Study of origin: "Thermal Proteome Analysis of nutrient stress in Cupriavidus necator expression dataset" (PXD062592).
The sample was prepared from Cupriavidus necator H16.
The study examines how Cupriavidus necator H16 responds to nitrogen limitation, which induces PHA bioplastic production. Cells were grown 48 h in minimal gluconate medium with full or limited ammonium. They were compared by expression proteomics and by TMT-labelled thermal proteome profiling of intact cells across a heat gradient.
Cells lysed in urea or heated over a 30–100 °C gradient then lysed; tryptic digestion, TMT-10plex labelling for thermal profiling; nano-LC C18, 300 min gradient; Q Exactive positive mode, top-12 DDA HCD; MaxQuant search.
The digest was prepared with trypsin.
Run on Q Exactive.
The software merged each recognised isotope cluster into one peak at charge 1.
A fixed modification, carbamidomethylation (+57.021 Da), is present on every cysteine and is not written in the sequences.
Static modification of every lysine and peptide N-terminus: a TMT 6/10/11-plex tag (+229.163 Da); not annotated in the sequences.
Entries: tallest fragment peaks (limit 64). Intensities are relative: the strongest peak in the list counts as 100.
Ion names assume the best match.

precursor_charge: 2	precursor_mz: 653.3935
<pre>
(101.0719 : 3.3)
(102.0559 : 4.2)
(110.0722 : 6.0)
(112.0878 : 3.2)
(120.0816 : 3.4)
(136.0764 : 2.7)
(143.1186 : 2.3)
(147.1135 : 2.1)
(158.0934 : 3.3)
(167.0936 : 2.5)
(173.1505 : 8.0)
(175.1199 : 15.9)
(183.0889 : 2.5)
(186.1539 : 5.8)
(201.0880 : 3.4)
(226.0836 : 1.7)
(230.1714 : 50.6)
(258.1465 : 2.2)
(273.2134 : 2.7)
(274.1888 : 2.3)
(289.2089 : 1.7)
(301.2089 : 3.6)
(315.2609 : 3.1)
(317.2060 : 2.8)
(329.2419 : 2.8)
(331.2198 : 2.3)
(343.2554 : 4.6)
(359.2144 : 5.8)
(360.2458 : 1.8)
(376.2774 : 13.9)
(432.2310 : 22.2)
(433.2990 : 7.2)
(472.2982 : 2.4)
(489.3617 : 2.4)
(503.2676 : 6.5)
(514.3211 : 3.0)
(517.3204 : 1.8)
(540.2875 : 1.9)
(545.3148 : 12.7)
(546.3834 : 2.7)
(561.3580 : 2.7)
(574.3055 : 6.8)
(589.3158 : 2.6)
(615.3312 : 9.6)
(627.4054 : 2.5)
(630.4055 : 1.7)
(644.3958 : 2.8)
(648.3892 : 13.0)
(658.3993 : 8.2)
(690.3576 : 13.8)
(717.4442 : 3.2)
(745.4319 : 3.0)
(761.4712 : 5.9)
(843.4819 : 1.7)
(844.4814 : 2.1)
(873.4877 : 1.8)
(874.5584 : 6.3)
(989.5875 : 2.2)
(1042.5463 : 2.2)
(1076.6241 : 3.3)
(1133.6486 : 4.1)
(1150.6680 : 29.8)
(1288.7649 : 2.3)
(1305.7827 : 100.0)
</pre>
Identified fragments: 376.28 -> y1, 433.30 -> y2, 561.36 -> y3, 648.39 -> y4, 761.47 -> y5, 874.56 -> y6, 989.59 -> y7, 317.21 -> b1, 432.23 -> b2, 545.31 -> b3, 658.40 -> b4, 745.43 -> b5, 873.49 -> b6, 289.21 -> a1, 517.32 -> a3, 630.41 -> a4, 644.40 -> prec-H2O(2+), 1305.78 -> prec, 101.07 -> imm. Q, 230.17 -> cleaved tag
Best candidate: SDLISQGK
Confidence: 99%
Not ruled out: none close
PTMs: only the fixed ones
Chemical formula: C51[13C]8H102N12[15N]2O18
Precursor error: +1.4 ppm
Share of listed intensity explained: 57%
Backbone bonds with an ion: 7 of 7
Taxon: Cupriavidus necator
Precursor neutral mass: 1304.772 Da
Termini: one end was not made by the enzyme